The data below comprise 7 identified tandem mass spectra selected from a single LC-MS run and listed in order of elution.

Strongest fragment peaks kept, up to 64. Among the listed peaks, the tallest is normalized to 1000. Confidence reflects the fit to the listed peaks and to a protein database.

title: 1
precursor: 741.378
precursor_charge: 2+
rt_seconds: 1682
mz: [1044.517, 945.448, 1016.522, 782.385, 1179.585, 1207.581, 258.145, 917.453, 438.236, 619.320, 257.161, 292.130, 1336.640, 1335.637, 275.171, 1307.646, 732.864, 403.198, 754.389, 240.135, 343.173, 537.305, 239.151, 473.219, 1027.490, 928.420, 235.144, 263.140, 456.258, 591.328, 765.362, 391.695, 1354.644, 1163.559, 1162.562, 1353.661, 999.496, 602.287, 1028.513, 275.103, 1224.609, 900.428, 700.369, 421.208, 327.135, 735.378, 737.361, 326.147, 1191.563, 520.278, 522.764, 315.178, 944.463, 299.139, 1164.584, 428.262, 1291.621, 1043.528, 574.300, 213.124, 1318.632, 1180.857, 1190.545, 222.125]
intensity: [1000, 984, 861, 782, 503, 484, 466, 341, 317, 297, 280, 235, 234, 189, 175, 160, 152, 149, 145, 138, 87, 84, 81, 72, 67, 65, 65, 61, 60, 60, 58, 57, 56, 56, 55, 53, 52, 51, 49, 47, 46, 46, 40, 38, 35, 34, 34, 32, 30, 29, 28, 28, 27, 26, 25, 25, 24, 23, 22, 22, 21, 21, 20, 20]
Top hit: RGEIYYYVYQK
Conf.: almost certain
Alternatives: -
Fragment assignments: [(235.144, "internal-YV-CO"), (257.161, "y2-H2O"), (258.145, "y2-NH3"), (263.140, "internal-YV"), (275.171, "y2"), (292.130, "internal-YQ"), (299.139, "internal-YY-CO"), (315.178, "a3"), (326.147, "b3-NH3"), (327.135, "internal-YY"), (343.173, "b3"), (391.695, "b6++"), (421.208, "y3-NH3"), (428.262, "a4"), (438.236, "y3"), (456.258, "b4"), (520.278, "y4-NH3"), (522.764, "b8++"), (537.305, "y4"), (591.328, "a5"), (619.320, "b5"), (700.369, "y5"), (732.864, "precursor-NH3++"), (754.389, "a6"), (765.362, "b6-NH3"), (782.385, "b6"), (917.453, "a7"), (928.420, "b7-NH3"), (945.448, "b7"), (1016.522, "a8"), (1027.490, "b8-NH3"), (1044.517, "b8"), (1179.585, "a9"), (1190.545, "b9-NH3"), (1207.581, "b9"), (1307.646, "a10"), (1335.637, "b10"), (1336.640, "b10 iso1")]

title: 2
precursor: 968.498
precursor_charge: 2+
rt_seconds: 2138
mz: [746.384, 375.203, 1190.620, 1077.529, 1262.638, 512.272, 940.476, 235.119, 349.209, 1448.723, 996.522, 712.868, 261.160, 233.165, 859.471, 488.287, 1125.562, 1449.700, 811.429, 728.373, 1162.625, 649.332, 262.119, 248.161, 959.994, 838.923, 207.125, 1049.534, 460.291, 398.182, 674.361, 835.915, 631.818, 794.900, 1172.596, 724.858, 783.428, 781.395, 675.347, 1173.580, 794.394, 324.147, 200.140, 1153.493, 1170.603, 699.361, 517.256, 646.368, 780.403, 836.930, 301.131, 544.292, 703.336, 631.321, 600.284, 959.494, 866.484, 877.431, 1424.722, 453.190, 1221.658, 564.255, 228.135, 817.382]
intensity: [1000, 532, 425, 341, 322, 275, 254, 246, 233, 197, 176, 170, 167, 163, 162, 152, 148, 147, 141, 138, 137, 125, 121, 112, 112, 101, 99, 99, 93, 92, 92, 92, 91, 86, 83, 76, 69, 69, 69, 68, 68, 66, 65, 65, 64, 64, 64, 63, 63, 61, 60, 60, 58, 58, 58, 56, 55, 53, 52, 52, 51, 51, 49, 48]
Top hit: LFNLWHEHLPHYTTK
Conf.: almost certain
Alternatives: -
Fragment assignments: [(200.140, "internal-NL-CO"), (207.125, "internal-PH-CO"), (228.135, "internal-NL"), (233.165, "a2"), (235.119, "internal-PH"), (248.161, "y2"), (261.160, "b2"), (262.119, "internal-FN"), (301.131, "internal-HY"), (324.147, "internal-WH"), (349.209, "y3"), (375.203, "b3"), (398.182, "internal-PHY"), (453.190, "internal-WHE"), (460.291, "a4"), (488.287, "b4"), (512.272, "y4"), (517.256, "internal-HEHL"), (631.321, "y5-H2O"), (631.818, "y10++"), (646.368, "a5"), (649.332, "y5"), (674.361, "b5"), (712.868, "b11++"), (724.858, "y11++"), (728.373, "y6-H2O"), (746.384, "y6"), (781.395, "y12++"), (783.428, "a6"), (794.394, "b12++"), (794.900, "b12++ iso1"), (811.429, "b6"), (835.915, "b13-H2O++"), (859.471, "y7"), (940.476, "b7"), (959.494, "precursor-H2O++"), (959.994, "precursor-NH3++"), (996.522, "y8"), (1049.534, "a8"), (1077.529, "b8"), (1125.562, "y9"), (1172.596, "b9-H2O"), (1173.580, "b9-NH3"), (1190.620, "b9"), (1262.638, "y10"), (1424.722, "b11"), (1448.723, "y11")]

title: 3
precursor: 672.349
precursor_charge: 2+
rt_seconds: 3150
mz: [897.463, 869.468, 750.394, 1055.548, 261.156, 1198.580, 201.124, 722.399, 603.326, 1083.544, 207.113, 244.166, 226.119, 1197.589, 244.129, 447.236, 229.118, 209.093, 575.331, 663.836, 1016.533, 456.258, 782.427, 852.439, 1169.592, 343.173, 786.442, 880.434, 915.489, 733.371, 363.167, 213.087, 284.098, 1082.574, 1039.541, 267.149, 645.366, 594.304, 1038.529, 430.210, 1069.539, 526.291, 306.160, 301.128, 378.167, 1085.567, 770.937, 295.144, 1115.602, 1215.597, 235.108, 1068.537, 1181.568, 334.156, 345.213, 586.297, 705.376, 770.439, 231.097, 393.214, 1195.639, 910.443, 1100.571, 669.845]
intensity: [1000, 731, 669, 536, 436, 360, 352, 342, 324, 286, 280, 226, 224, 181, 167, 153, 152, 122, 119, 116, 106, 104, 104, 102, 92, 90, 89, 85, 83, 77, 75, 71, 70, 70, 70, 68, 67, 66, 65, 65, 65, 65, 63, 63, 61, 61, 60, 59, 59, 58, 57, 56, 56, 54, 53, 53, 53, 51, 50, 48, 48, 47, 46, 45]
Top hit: RGELFFFWNK
Conf.: almost certain
Alternatives: -
Fragment assignments: [(244.129, "y2-NH3"), (261.156, "y2"), (267.149, "internal-FF-CO"), (295.144, "internal-FF"), (301.128, "internal-WN"), (306.160, "internal-FW-CO"), (334.156, "internal-FW"), (343.173, "b3"), (430.210, "y3-NH3"), (447.236, "y3"), (456.258, "b4"), (575.331, "a5"), (586.297, "b5-NH3"), (594.304, "y4"), (603.326, "b5"), (663.836, "precursor-NH3++"), (722.399, "a6"), (733.371, "b6-NH3"), (750.394, "b6"), (869.468, "a7"), (880.434, "b7-NH3"), (897.463, "b7"), (1055.548, "a8"), (1083.544, "b8"), (1169.592, "a9"), (1197.589, "b9")]

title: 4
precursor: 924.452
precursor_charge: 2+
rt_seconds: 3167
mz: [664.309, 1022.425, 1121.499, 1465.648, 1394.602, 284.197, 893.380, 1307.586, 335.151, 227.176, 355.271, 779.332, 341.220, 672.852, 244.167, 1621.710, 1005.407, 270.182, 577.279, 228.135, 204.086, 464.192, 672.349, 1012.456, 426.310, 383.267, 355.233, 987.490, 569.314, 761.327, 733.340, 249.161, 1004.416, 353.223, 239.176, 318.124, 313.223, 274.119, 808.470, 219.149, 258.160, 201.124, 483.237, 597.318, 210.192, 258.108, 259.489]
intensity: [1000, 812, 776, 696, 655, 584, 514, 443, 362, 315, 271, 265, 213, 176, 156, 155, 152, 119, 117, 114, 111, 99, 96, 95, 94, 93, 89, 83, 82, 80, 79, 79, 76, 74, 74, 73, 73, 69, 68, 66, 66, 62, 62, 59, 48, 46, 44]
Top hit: LLGVASWVENDSIEC[+57.0215]R
Conf.: almost certain
Alternatives: -
Fragment assignments: [(201.124, "internal-SI"), (227.176, "b2"), (228.135, "internal-GVA"), (270.182, "internal-LGV"), (274.119, "internal-SW"), (284.197, "b3"), (318.124, "y2-NH3"), (335.151, "y2"), (341.220, "internal-LGVA"), (355.271, "a4"), (383.267, "b4"), (464.192, "y3"), (577.279, "y4"), (664.309, "y5"), (761.327, "y6-H2O"), (779.332, "y6"), (808.470, "b8-H2O"), (893.380, "y7"), (1004.416, "y8-H2O"), (1005.407, "y8-NH3"), (1022.425, "y8"), (1121.499, "y9"), (1307.586, "y10"), (1394.602, "y11"), (1465.648, "y12")]

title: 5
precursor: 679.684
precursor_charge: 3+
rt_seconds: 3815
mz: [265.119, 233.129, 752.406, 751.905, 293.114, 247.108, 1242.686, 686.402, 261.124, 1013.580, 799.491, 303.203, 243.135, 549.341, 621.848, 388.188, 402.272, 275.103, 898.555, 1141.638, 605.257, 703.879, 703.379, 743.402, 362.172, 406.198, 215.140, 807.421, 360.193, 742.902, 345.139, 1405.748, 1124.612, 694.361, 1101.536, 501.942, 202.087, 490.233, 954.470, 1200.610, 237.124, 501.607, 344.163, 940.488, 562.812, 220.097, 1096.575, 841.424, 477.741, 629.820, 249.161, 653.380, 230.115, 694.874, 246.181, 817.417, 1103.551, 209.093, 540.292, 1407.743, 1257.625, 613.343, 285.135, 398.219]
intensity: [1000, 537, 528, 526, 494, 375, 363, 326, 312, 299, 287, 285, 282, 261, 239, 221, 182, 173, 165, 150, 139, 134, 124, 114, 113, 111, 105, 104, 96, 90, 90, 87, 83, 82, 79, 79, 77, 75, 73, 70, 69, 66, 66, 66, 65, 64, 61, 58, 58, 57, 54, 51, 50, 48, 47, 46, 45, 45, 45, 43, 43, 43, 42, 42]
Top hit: EYLEPYTQDVLHFVGVK
Conf.: almost certain
Alternatives: -
Fragment assignments: [(215.140, "internal-LE-CO"), (230.115, "internal-TQ"), (233.129, "internal-PY-CO"), (243.135, "internal-LE"), (246.181, "y2"), (261.124, "internal-PY"), (265.119, "a2"), (275.103, "b2-H2O"), (285.135, "internal-HF"), (293.114, "b2"), (303.203, "y3"), (344.163, "internal-PYT-H2O"), (345.139, "internal-TQD"), (362.172, "internal-PYT"), (388.188, "b3-H2O"), (398.219, "internal-LHF"), (402.272, "y4"), (406.198, "b3"), (490.233, "internal-PYTQ"), (549.341, "y5"), (562.812, "y10-NH3++"), (605.257, "internal-PYTQD"), (621.848, "y11++"), (686.402, "y6"), (703.379, "y12++"), (703.879, "y12++ iso1"), (742.902, "y13-H2O++"), (743.402, "y13-H2O++ iso1"), (751.905, "y13++"), (752.406, "y13++ iso1"), (799.491, "y7"), (807.421, "y14-H2O++"), (898.555, "y8"), (1013.580, "y9"), (1124.612, "y10-NH3"), (1141.638, "y10"), (1242.686, "y11"), (1405.748, "y12")]

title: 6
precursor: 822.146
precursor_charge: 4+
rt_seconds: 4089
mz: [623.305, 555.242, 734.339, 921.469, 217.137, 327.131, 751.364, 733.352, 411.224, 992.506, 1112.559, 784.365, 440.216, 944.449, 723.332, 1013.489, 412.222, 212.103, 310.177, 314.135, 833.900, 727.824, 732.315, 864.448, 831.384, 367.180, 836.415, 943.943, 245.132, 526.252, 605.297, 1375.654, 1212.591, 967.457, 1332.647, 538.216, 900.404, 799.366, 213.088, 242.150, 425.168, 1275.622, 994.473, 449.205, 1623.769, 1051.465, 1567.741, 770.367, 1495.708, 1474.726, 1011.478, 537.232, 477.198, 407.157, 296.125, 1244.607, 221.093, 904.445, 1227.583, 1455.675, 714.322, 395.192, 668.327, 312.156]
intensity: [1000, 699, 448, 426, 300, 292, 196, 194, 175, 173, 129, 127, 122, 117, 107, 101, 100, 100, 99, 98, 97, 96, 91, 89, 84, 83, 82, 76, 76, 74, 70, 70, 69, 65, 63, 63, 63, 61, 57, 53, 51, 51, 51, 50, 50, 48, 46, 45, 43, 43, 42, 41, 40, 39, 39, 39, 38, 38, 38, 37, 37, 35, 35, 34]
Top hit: MLPNDLDPALSFC[+57.0215]SHLVYGYAGIQPDTYK
Conf.: almost certain
Alternatives: -
Fragment assignments: [(212.103, "internal-PN"), (213.088, "internal-DP"), (217.137, "a2"), (221.093, "internal-YG"), (242.150, "internal-IQ"), (245.132, "b2"), (296.125, "internal-PDT-H2O"), (310.177, "y2"), (312.156, "y5++"), (314.135, "internal-PDT"), (327.131, "internal-PND"), (367.180, "y6-H2O++"), (411.224, "y3"), (440.216, "internal-LPND"), (477.198, "internal-PDTY"), (526.252, "y4"), (555.242, "internal-PNDLD"), (605.297, "y5-H2O"), (623.305, "y5"), (733.352, "y6-H2O"), (734.339, "y6-NH3"), (751.364, "y6"), (799.366, "b7"), (864.448, "y7"), (904.445, "y8-NH3"), (921.469, "y8"), (967.457, "b9"), (992.506, "y9"), (1212.591, "y11"), (1375.654, "y12"), (1474.726, "y13")]

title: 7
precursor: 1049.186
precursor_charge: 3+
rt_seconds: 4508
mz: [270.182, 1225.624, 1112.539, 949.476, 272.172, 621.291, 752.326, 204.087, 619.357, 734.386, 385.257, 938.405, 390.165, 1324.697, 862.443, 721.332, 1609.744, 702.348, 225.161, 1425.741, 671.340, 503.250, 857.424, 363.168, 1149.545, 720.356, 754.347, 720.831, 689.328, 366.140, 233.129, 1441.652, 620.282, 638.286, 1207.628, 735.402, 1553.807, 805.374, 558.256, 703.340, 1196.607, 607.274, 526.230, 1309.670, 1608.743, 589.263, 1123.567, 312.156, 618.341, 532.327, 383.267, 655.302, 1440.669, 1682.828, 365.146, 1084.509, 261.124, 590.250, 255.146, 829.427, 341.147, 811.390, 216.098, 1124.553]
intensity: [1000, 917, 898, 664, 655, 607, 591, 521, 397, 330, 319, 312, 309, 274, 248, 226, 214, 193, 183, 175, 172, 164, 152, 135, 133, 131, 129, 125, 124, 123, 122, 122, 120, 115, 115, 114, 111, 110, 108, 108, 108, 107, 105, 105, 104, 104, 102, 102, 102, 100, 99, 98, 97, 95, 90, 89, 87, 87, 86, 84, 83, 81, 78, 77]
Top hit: ELSYNIDSAGVGGTVEQTVIYSQDSFLPR
Conf.: almost certain
Alternatives: -
Fragment assignments: [(216.098, "internal-SQ"), (255.146, "y2-NH3"), (272.172, "y2"), (312.156, "b3-H2O"), (365.146, "internal-SYN"), (385.257, "y3"), (532.327, "y4"), (589.263, "b5-H2O"), (590.250, "b5-NH3"), (607.274, "b5"), (619.357, "y5"), (702.348, "b6-H2O"), (720.356, "b6"), (734.386, "y6"), (862.443, "y7"), (949.476, "y8"), (1112.539, "y9"), (1149.545, "b11"), (1225.624, "y10"), (1324.697, "y11"), (1425.741, "y12"), (1553.807, "y13"), (1682.828, "y14")]

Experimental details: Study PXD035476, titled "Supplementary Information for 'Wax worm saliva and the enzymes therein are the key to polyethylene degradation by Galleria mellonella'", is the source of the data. Sample organism: Galleria mellonella. The sample: material: saliva; time: larva; medium: beeswax. Enzyme: trypsin. The instrument used was Q Exactive HF.